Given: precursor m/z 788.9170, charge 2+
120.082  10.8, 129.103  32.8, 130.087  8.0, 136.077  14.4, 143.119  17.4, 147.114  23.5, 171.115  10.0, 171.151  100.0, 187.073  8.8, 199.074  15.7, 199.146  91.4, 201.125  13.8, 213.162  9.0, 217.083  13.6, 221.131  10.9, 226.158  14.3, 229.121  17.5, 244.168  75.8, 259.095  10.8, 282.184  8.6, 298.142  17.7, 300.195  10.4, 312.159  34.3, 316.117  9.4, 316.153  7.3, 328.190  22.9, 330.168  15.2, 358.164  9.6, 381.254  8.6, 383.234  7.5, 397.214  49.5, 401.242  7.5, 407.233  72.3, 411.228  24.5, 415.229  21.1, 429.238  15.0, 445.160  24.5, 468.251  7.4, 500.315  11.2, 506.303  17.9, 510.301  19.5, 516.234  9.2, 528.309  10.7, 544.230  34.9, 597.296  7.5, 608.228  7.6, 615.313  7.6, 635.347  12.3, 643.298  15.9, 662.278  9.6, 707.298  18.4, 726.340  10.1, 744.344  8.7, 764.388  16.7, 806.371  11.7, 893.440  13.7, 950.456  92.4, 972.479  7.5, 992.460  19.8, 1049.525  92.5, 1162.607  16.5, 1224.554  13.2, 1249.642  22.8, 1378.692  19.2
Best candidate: VVESIVGEEEVYPK
Conf.: high, 99%
Theoretical neutral mass: 1575.8032 Da | Mass error: +10.3 ppm | Matched intensity: 77% | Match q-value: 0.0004
Assigned peaks: 147.114 -> y1, 244.168 -> y2, 407.233 -> y3, 506.303 -> y4, 635.347 -> y5, 764.388 -> y6, 893.440 -> y7, 950.456 -> y8, 1049.525 -> y9, 1162.607 -> y10, 1249.642 -> y11, 1378.692 -> y12, 199.146 -> b2, 328.190 -> b3, 528.309 -> b5, 129.103 -> y1-18, 130.087 -> y1-17, 226.158 -> y2-18, 397.214 -> b4-18, 510.301 -> b5-18, 171.151 -> a2, 300.195 -> a3, 500.315 -> a5, 187.073 -> int. GE, 199.074 -> int. ES-18, 201.125 -> int. SI, 213.162 -> int. IV, 217.083 -> int. ES, 229.121 -> int. VE, 259.095 -> int. EE, 298.142 -> int. VES-18, 312.159 -> int. ESI-18, 316.117 -> int. GEE, 316.153 -> int. VES, 330.168 -> int. ESI, 358.164 -> int. EEV, 429.238 -> int. VESI, 445.160 -> int. GEEE, 136.077 -> immonium Y

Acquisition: Proteins were proteolysed with trypsin. Run on Orbitrap Fusion Lumos, fragmented with HCD.